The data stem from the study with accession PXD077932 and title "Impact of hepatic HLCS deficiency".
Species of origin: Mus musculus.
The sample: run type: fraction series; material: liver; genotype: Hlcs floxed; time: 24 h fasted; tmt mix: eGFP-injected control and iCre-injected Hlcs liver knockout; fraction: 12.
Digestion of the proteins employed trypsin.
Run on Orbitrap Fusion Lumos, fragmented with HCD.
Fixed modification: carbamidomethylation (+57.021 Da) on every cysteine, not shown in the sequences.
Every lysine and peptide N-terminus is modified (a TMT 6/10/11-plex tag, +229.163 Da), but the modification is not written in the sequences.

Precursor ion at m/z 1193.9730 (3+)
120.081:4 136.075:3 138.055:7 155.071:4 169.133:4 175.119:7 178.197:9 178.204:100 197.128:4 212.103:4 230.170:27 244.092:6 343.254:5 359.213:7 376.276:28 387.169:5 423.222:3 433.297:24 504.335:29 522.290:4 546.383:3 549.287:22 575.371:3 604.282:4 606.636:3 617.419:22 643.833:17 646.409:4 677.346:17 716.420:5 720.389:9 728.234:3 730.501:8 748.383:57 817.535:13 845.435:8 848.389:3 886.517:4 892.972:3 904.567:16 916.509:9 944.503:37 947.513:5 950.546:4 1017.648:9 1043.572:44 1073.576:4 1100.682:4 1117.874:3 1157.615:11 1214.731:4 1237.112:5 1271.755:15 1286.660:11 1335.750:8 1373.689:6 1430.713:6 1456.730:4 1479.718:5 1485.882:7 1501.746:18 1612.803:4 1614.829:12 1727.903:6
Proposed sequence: GFDQAPVVNESGAILGM[Oxidation]VTLGNM[Oxidation]LSSLLAGK (99%)
PTMs: oxidation on M17 and oxidation on M23
Elemental formula: C151[13C]8H265N37[15N]2O49S2
Precursor mass error: -3.4 ppm
Backbone bonds with an ion: 22 of 30
Organism: Mus musculus
Observed mass: 3578.897 Da
Order taken from the database: G1-D3, G16-L20, G21-M23
Peak assignments:
| m/z | ion |
|---|---|
| 376.276 | y(1) |
| 433.297 | y(2) |
| 504.335 | y(3) |
| 617.419 | y(4) |
| 730.501 | y(5) |
| 817.535 | y(6) |
| 904.567 | y(7) |
| 1017.648 | y(8) |
| 1335.750 | y(11) |
| 549.287 | b(3) |
| 677.346 | b(4) |
| 748.383 | b(5) |
| 845.435 | b(6) |
| 944.503 | b(7) |
| 1043.572 | b(8) |
| 1157.615 | b(9) |
| 1286.660 | b(10) |
| 1373.689 | b(11) |
| 1430.713 | b(12) |
| 1501.746 | b(13) |
| 1614.829 | b(14) |
| 1727.903 | b(15) |
| 1100.682 | y(9)-CH4SO |
| 1214.731 | y(10)-CH4SO |
| 1271.755 | y(11)-CH4SO |
| 1485.882 | y(13)-CH4SO |
| 720.389 | a(5) |
| 916.509 | a(7) |
| 169.133 | internal PV-CO |
| 197.128 | internal PV |
| 244.092 | internal DQ |
| 120.081 | imm(F) |
| 230.170 | whole tag |